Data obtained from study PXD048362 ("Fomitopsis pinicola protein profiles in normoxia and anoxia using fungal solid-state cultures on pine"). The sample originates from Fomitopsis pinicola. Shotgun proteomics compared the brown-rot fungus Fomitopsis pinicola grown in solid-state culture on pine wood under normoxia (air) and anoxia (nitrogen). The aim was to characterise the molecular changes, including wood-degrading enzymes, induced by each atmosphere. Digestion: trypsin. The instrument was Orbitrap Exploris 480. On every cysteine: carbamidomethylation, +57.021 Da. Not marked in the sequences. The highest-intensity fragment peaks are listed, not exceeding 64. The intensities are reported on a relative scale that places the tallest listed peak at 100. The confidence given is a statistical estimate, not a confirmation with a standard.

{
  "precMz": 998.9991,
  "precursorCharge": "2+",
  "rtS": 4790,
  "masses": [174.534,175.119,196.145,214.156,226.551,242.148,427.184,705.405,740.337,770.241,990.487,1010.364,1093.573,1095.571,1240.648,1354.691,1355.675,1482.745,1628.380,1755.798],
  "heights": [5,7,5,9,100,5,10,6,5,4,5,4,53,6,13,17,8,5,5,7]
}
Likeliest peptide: QLSDAQNFPQYAVNFVR
Chance of being right: 90%
Error: +1.7 ppm; Share of listed intensity explained: 46%; Backbone bonds with an ion: 7 of 16; Order not shown by the fragments: Q1-L2, S3-A5, P9-Y11, A12-V16
Annotation:
y1	175.119
a2	214.156
b2	242.148
b4-NH3	427.184
y6	705.405
prec-NH3^2	990.487
y9	1093.573
y10	1240.648
y11	1354.691
y12	1482.745